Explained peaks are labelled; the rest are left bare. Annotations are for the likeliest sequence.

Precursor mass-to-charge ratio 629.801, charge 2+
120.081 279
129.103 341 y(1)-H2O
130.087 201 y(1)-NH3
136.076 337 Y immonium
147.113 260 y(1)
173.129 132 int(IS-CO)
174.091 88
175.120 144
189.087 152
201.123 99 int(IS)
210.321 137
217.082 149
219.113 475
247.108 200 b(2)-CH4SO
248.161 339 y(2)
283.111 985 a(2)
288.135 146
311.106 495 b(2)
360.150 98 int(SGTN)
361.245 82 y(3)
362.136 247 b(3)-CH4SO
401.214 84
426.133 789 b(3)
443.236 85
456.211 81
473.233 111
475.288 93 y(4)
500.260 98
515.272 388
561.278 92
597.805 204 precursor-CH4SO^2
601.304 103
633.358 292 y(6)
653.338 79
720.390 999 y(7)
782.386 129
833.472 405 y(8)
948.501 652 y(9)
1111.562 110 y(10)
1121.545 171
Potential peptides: {"M[Oxidation]YDISGTNITK": "99%"}
Modified residues: oxidation on M1; Formula: C53H87N13O20S; Intensity explained: 71%; Cleavages seen: 9 of 10; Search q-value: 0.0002; Protein match: V-type ATP synthase alpha chain (atpA, Q184E7); Observed mass: 1257.587 Da

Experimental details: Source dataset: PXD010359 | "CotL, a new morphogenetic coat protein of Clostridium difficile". Biological source: Clostridioides difficile 630. Recorded for this sample: strain: 630; material: spores; extract: total spore proteins, urea 8 M. Protease for the digest: trypsin. MS instrument: Q Exactive HF | fragmentation: HCD.